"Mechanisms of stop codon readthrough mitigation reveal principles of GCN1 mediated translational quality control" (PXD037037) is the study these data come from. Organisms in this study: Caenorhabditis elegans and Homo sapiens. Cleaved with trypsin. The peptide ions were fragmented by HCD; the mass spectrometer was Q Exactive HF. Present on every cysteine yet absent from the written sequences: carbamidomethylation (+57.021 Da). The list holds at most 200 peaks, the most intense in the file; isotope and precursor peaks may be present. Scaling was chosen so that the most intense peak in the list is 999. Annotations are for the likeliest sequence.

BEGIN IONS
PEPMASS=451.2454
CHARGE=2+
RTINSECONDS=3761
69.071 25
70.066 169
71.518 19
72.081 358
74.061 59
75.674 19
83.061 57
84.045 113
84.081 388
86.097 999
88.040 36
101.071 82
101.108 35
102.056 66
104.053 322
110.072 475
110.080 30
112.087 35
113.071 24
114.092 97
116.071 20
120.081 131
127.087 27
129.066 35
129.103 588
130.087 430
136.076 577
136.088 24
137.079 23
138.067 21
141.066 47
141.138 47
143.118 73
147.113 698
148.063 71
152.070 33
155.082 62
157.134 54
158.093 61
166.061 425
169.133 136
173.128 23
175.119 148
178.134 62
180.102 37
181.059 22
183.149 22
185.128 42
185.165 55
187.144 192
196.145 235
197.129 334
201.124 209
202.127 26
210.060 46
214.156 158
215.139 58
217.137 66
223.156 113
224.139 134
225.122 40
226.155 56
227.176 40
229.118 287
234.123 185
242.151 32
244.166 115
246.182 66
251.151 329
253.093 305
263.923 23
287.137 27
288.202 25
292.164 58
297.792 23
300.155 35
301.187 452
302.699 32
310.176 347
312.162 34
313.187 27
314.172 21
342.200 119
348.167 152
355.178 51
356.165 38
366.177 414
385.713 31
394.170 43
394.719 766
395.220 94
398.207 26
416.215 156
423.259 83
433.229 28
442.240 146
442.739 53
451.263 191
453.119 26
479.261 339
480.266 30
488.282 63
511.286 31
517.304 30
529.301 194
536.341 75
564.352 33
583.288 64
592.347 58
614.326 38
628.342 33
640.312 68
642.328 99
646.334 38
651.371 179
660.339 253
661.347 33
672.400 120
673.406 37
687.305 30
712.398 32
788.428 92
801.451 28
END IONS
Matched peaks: y(1) 147.11, y(2) 244.17, y(3) 301.19, y(4) 416.22, y(5) 529.30, y(6) 660.34, b(2) 242.15, y(1)-H2O 129.10, y(1)-NH3 130.09, y(2)-H2O 226.16, y(4)-H2O 398.21, y(5)-H2O 511.29, y(6)-H2O 642.33, b(2)-H2O 224.14, b(2)-NH3 225.12, b(3)-H2O 355.18, b(3)-NH3 356.17, b(5)-H2O 583.29, b(6)-H2O 640.31, a(1) 101.07, a(2) 214.16, precursor-H2O^2 442.24, imm. P 70.07, imm. Q-NH3 84.05, imm. K-NH3 84.08, imm. L/I 86.10, imm. D 88.04, imm. K 101.11, imm. M 104.05, precursor-H2O^2 M+1 442.74, y(6) M+1 661.35
ID: QLMLDGPK [0.99]
Mods: none
Molecular formula: C39H68N10O12S
Calculated mass: 900.4739 Da
Precursor error: +2.6 ppm
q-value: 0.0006
Protein match: Guanyl-specific ribonuclease pgl-1 (pgl-1, Q9TZQ3)
Protein's organism: Caenorhabditis elegans